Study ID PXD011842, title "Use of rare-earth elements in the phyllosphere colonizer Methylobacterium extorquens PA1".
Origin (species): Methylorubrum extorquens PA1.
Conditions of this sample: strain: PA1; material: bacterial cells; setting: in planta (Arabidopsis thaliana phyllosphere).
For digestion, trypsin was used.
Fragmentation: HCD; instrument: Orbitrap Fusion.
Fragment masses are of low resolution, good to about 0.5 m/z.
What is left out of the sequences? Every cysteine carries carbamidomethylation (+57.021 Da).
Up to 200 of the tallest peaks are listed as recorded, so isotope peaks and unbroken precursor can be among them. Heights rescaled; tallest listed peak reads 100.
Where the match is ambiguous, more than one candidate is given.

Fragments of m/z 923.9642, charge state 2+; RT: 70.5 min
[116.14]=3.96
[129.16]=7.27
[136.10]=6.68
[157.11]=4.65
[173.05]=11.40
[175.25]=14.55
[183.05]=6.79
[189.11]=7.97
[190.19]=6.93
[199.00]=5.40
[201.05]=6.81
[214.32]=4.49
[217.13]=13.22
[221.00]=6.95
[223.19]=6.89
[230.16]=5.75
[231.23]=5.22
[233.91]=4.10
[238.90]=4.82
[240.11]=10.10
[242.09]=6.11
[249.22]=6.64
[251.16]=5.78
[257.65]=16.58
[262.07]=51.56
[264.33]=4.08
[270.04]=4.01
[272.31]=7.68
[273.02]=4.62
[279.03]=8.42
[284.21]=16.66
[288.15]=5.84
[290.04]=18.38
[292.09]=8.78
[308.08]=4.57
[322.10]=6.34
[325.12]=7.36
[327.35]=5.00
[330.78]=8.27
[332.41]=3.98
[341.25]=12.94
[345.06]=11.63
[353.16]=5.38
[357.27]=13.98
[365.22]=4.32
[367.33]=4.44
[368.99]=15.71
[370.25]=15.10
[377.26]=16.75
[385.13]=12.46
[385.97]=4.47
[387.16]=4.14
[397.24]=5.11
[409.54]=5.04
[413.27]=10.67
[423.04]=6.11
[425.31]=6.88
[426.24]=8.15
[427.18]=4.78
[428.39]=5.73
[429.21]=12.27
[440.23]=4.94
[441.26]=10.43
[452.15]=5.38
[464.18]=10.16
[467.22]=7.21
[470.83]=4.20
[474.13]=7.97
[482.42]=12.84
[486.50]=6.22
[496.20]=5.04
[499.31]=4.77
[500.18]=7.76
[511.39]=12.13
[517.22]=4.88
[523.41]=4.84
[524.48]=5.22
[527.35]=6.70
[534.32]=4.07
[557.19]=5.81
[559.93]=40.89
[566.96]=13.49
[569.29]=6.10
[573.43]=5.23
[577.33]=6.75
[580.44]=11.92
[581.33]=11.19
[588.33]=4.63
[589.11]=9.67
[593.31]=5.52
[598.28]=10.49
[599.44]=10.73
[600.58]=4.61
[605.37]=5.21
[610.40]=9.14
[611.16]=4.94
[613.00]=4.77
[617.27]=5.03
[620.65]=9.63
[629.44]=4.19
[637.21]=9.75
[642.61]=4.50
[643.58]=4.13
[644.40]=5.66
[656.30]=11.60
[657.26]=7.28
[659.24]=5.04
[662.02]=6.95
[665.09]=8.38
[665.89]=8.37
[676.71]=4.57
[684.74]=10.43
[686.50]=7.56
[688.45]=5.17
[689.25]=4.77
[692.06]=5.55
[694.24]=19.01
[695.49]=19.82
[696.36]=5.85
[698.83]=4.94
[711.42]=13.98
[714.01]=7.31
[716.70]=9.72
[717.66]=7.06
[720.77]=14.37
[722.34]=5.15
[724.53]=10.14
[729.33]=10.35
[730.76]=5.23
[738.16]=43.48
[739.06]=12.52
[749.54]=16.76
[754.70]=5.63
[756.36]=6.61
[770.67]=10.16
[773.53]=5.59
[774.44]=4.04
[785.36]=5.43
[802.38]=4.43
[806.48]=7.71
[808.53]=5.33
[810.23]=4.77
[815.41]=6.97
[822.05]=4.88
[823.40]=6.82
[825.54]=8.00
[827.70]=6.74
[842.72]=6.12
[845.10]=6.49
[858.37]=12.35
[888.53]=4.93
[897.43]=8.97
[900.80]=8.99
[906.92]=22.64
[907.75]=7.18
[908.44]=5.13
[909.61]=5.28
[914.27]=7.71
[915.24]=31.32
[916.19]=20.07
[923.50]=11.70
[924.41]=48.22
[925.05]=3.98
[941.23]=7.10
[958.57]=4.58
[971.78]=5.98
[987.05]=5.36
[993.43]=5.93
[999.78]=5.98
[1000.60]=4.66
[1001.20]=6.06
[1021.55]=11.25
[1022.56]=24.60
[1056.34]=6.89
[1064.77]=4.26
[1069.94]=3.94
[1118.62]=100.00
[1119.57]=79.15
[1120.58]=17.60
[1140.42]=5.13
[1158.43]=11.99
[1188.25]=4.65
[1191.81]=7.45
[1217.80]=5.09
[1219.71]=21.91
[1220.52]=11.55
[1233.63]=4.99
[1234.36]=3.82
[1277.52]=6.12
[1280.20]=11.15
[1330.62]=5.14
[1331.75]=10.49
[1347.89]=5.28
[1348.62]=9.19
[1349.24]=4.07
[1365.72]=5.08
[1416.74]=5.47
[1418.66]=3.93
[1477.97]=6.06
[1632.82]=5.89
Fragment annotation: 175.25 is y1 +R | 262.07 is y2 +S | 377.26 is y3 +D | 637.21 is y5 +LF | 694.24 is y6 +G | 823.40 is y7 +E | 1021.55 is y9 +PT | 511.39 is y9 2+ | 1118.62 is y10 +P | 559.93 is y10 2+ | 1219.71 is y11 +T | 284.21 is b3 +LGI | 500.18 is b5 +SE | 729.33 is b7 +QT | 353.16 is b4-H2O | 482.42 is b5-H2O | 711.42 is b7-H2O | 808.53 is b8-H2O | 610.40 is b6-H2O or y11 2+ | 915.24 is parent-H2O 2+ | 1119.57 is y10 isotope | 1220.52 is y11 isotope
Proposed peptides:
  LGISEQTPPTEGLFDSR [99%]
Modifications: none | Share of listed intensity explained: 27% | Bonds covered: 11 of 16 | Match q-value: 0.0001 | Residues whose order the peaks leave open: L1-I3, S4-E5, P9-T10, L13-F14